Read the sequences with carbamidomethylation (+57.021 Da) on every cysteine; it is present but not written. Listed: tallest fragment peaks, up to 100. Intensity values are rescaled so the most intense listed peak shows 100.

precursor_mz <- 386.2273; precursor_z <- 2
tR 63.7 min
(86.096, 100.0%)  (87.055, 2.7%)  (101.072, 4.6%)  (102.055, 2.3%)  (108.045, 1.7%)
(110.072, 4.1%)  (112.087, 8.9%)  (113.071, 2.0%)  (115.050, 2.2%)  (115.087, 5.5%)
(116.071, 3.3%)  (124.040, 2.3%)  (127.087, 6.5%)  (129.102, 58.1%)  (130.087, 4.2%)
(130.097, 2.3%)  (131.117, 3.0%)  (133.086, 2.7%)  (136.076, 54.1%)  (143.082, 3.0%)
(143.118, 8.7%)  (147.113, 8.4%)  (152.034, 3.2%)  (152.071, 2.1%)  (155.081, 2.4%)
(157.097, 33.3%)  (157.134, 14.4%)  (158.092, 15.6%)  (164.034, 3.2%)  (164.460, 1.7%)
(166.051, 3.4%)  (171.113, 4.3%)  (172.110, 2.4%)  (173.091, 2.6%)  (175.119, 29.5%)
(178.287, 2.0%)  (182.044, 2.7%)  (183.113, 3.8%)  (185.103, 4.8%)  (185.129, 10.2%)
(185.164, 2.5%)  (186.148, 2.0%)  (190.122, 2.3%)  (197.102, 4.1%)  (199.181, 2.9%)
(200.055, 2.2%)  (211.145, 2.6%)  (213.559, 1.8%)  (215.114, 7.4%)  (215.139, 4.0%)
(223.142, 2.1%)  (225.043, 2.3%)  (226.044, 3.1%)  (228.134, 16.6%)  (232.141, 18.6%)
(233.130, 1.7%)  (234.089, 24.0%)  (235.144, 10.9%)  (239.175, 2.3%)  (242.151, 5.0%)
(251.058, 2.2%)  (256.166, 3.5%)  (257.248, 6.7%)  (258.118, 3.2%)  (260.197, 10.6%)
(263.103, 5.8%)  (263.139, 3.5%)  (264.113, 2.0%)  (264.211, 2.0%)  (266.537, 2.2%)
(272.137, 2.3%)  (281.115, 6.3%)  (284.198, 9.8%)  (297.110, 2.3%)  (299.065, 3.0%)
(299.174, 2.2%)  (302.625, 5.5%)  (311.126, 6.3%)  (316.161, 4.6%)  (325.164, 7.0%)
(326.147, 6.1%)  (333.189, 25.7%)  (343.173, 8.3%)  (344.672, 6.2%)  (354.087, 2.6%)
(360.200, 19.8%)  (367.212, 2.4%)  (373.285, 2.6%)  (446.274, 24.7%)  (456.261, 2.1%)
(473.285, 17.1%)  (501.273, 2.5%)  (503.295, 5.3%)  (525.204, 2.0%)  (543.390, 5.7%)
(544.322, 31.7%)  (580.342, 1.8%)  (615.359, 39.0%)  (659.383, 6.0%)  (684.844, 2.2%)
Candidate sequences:
1. (+43.01)-LAALQGR - 90%
Mods: carbamylation on the N-terminus; Calculated monoisotopic mass: 770.4399 Da; Mass error: +0.2 ppm; Share of listed intensity explained: 53%; Backbone bonds with an ion: 6 of 6; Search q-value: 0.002; Measured neutral mass: 770.440 Da; Order not fixed by the main ion series: none
Matched peaks:
86.096	Imm-L/I
101.072	Imm-Q
112.087	Imm-R-NH3
115.087	internal AA-CO
129.102	a1
143.082	internal AA
157.097	b1
157.134	internal AL-CO
158.092	y1-NH3
175.119	y1
185.129	internal AL
215.114	y2-NH3
228.134	b2
232.141	y2
242.151	internal LQ
256.166	internal AAL
299.174	b3
343.173	y3-NH3
360.200	y3
456.261	y4-NH3
473.285	y4
544.322	y5
615.359	y6

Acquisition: Biological source: Homo sapiens. The study asks how the spirocyclic dimer SpiD3 kills chronic lymphocytic leukemia cells. For this dataset, a CLL cell line was incubated with an alkyne-tagged analog of the compound, and lysates were click-labelled with biotin azide. Bound proteins were enriched on streptavidin and identified by LC-MS/MS to map covalent protein targets. Sample conditions: strain: OSU-CLL; material: cells; treatment: alkyne-tagged analog 19; time: 2 h; extract: click-chemistry biotin azide streptavidin pull-down, tryptic digest. enzyme=trypsin. These are HCD spectra acquired on Orbitrap Fusion Lumos.